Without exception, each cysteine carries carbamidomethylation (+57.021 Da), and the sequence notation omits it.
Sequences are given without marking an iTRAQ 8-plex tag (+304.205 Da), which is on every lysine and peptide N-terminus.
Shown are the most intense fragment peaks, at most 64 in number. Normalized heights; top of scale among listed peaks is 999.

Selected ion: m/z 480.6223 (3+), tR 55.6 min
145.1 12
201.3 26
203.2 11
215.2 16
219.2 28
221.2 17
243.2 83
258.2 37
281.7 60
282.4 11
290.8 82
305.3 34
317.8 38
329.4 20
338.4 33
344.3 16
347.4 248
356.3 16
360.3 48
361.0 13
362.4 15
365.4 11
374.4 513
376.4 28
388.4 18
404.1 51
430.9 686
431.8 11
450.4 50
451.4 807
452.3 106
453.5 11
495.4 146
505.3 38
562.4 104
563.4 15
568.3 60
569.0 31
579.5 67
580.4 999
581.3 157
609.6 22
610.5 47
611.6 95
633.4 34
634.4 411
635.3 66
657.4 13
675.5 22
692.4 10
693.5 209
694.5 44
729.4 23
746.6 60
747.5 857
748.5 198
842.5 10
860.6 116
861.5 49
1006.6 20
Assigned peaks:
| m/z | ion |
|---|---|
| 451.4 | y1 +K |
| 580.4 | y2 +E |
| 290.8 | y2²⁺ |
| 693.5 | y3 +L |
| 347.4 | y3²⁺ |
| 404.1 | y4²⁺ +I |
| 376.4 | b1 +A |
| 505.3 | b2 +E |
| 634.4 | b3 +E |
| 747.5 | b4 +I |
| 374.4 | b4²⁺ |
| 860.6 | b5 +L |
| 430.9 | b5²⁺ |
| 495.4 | b6²⁺ +E |
| 562.4 | y2-H2O |
| 675.5 | y3-H2O |
| 729.4 | b4-H2O |
| 452.3 | y1 13C |
| 563.4 | y2-H2O 13C |
| 581.3 | y2 13C |
| 635.3 | b3 13C |
| 694.5 | y3 13C |
| 748.5 | b4 13C |
| 861.5 | b5 13C |
Assignment: AEEILEK
Posterior probability: 0.85
Modifications: only the fixed ones
Mass error: -2.9 ppm
Intensity explained: 84%
Bond coverage: 6 of 6
Order taken from the database: none

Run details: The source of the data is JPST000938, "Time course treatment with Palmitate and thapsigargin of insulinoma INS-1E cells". This sample is of Rattus rattus origin. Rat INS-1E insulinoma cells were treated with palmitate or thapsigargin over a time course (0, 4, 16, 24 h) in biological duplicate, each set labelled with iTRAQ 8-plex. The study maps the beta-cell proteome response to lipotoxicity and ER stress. Experimental condition: material: INS-1E insulinoma cells; strain: INS-1E. The digestion used trypsin. Mass spectrometer: LTQ Orbitrap Velos. Fragmentation method: CID. Low-resolution MS/MS; allow 0.5 m/z on fragment masses.